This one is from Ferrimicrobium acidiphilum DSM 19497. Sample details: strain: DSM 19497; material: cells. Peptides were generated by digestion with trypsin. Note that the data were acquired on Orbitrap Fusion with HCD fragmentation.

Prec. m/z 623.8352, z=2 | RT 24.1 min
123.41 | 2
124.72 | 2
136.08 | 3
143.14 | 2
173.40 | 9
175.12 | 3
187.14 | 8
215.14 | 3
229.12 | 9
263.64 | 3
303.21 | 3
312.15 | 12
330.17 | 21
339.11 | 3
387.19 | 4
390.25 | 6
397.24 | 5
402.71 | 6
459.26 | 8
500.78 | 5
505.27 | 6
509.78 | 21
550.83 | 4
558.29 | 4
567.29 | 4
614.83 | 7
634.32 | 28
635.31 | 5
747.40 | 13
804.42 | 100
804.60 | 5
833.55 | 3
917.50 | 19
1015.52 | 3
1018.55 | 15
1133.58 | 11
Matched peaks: y1 (175.12); y2 (303.21); y3 (390.25); y4 (505.27); y5 (634.32); y6 (747.40); y7 (804.42); y7(2+) (402.71); y8 (917.50); y8(2+) (459.26); y9 (1018.55); y9(2+) (509.78); y10 (1133.58); y10(2+) (567.29); b2 (229.12); b3 (330.17); y9-H2O(2+) (500.78); y10-H2O(2+) (558.29); b3-H2O (312.15); prec-H2O(2+) (614.83); int(TL-CO) (187.14); int(TL) (215.14); int(DTLG) (387.19)
Proposed peptides:
#1 LDTLGIEDSKR (prob. 0.99)
Modified residues: none; Elemental formula: C52H91N15O20; Monoisotopic mass: 1245.6565 Da; Explained intensity: 87%; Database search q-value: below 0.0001; Source protein: Polyribonucleotide nucleotidyltransferase (pnp, A0A0D8FYI0); Protein's organism: Ferrimicrobium acidiphilum